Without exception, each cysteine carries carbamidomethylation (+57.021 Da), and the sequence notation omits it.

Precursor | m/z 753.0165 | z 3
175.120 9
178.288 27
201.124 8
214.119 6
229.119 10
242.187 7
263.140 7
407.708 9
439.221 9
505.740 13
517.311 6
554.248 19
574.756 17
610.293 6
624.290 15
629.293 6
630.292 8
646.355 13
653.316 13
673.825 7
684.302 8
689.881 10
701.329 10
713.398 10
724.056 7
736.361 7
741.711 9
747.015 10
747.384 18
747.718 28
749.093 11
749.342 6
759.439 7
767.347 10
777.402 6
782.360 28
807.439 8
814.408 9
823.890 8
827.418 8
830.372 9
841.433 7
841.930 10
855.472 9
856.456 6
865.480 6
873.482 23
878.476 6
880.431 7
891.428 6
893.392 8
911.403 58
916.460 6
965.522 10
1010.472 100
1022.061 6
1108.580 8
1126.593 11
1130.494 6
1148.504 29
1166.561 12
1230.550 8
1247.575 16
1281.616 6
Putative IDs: no peptide assigned
Precursor neutral mass: 2256.028 Da

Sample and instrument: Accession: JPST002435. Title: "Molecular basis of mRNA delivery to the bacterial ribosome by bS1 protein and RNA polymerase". Sample: Escherichia coli. The sample: fraction: peptide SEC fraction 8. Protease used: trypsin. Acquired on Orbitrap Fusion Lumos with HCD.